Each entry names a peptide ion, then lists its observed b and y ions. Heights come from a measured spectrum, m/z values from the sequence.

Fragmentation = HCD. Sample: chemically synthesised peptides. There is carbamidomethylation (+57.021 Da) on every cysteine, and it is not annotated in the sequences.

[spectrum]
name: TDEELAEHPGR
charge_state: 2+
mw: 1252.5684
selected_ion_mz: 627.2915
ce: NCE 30
mz;Relative intensity;label
175.119;0.150;y1
217.082;0.430;b2
232.140;0.090;y2
329.193;0.950;y3
333.670;0.080;y6^2+
346.124;0.300;b3
390.212;0.080;y7^2+
454.733;0.080;y8^2+
466.252;0.600;y4
475.167;0.400;b4
519.254;0.320;y9^2+
576.768;0.150;y10^2+
588.251;0.110;b5
595.295;0.500;y5
659.288;0.090;b6
666.332;1.000;y6
779.416;0.530;y7
908.458;0.330;y8
925.390;0.180;b8
1037.501;0.170;y9

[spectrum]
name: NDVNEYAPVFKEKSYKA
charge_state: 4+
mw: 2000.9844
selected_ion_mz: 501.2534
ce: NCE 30
mz;Relative intensity;label
218.150;0.070;y2
230.077;0.070;b2
329.146;0.030;b3
381.213;0.020;y3
399.561;0.410;y10^3+
423.240;0.030;y11^3+
427.243;0.030;y7^2+
443.188;0.060;b4
500.777;0.160;y8^2+
550.311;0.140;y9^2+
572.231;0.340;b5
596.340;0.040;y5
598.837;1.000;y10^2+
634.356;0.220;y11^2+
715.888;0.080;y12^2+
725.383;0.060;y6
735.294;0.070;b6
780.409;0.030;y13^2+
837.430;0.020;y14^2+
853.478;0.050;y7
1000.546;0.100;y8
1099.615;0.020;y9
1196.667;0.020;y10

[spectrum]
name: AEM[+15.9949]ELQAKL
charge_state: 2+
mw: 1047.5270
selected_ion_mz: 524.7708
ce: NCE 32
mz;Relative intensity;label
132.102;0.320;y1
201.087;1.000;b2
260.197;0.910;y2
331.234;0.600;y3
348.122;0.370;b3
424.731;0.280;y7^2+
459.293;0.510;y4
477.165;0.270;b4
572.377;0.560;y5
590.249;0.180;b5
701.419;0.660;y6
718.308;0.110;b6
789.345;0.110;b7
848.455;1.000;y7

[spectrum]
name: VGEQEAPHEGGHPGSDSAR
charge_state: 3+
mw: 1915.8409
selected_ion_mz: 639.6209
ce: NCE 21
mz;Relative intensity;label
345.164;0.250;y7^2+
414.198;0.250;b4
614.771;0.500;b12^2+
652.292;1.000;y13^2+
687.811;0.500;y14^2+
689.321;0.250;y7
752.332;0.500;y15^2+
816.362;0.250;y16^2+

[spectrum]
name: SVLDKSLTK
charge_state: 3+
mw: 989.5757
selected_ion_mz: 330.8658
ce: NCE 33
mz;Relative intensity;label
147.113;0.850;y1
187.108;0.350;b2
248.160;0.800;y2
288.689;0.050;y5^2+
346.203;0.150;y6^2+
361.245;0.300;y3
402.745;0.200;y7^2+
448.277;1.000;y4
576.372;0.650;y5
691.398;1.000;y6
804.483;0.050;y7